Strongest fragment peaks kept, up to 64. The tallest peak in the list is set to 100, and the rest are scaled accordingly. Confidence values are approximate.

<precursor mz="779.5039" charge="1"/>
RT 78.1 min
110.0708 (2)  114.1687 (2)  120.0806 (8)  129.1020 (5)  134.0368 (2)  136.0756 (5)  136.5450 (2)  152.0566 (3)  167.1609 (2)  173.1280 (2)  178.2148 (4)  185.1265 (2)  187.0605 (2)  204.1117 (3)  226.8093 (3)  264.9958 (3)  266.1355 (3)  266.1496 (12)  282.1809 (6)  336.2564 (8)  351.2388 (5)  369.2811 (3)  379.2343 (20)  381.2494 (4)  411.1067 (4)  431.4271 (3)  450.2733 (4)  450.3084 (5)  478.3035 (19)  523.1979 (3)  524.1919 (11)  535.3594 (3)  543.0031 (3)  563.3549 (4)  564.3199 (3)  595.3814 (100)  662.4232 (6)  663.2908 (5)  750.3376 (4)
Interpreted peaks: b2 185.1265 | internal APP 266.1496 | b3 282.1809 | a4 351.2388 | b4 379.2343 | internal PALV 381.2494 | b5 450.2733 | internal PPALV 478.3035 | a6 535.3594 | b6 563.3549 | y6 595.3814 | b7 662.4232
Best hit: LAPPALVV
Posterior probability: 99%
Molecular formula: C38H66N8O9
Error: +1.7 ppm
Explained intensity: 64%
Backbone bonds with an ion: 6 of 7
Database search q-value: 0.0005
Protein match: Guanine nucleotide-binding protein-like 1 (GNL1, P36915)
Position in protein: 229-236
Protein's organism: Homo sapiens
Neutral mass: 778.497 Da
Residues whose order the peaks leave open: L1-A2

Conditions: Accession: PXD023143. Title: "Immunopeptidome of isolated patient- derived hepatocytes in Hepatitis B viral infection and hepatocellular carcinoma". The sample was taken from Homo sapiens. Conditions of this sample: extract: HLA-I bound peptides (immunoprecipitation). The workflow contained no protease digestion step. Instrument = Orbitrap Fusion Lumos; fragmentation = HCD.